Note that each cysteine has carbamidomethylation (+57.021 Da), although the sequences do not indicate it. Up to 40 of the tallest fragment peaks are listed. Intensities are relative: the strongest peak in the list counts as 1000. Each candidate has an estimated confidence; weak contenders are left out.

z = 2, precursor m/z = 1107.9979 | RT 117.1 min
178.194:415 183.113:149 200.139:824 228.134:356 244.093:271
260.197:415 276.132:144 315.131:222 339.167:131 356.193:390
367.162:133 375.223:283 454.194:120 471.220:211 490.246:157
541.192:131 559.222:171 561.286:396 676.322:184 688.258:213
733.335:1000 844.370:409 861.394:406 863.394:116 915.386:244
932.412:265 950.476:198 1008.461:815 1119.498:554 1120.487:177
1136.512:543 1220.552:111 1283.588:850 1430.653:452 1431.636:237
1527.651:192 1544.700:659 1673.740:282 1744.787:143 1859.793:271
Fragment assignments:
200.139 a2
228.134 b2
244.093 int QD
260.197 y2
276.132 int FQ
315.131 int QDA
339.167 b3-NH3
356.193 b3
375.223 y3
454.194 b4-NH3
471.220 b4
490.246 y4
561.286 y5
676.322 y6
733.335 y7
844.370 y8-NH3
861.394 y8
915.386 b8-NH3
932.412 b8
1008.461 y9
1119.498 y10-NH3
1136.512 y10
1283.588 y11
1430.653 y12
1544.700 y13
1673.740 y14
1744.787 y15
1859.793 y16
Sequences that fit:
#1 NLQDAENFFQFQGDADDLK [high]
Modified residues: none
Molecular formula: C97H139N25O35
Precursor mass error: -2.4 ppm
Explained intensity: 83%
Bond coverage: 16 of 18
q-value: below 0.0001
Protein: Spectrin beta chain, erythrocytic (SPTB, P11277)
Taxon: Homo sapiens
Observed mass: 2213.981 Da

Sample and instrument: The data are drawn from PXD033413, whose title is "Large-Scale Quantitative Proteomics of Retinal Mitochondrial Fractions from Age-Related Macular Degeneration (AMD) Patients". Sample source (organism): Homo sapiens. Conditions of this sample: material: retinal pigment epithelium, organelle-enriched fraction; clinical group: no AMD (Minnesota Grading System stage 1). The enzyme used for digestion was trypsin. Instrument: Orbitrap Fusion Lumos.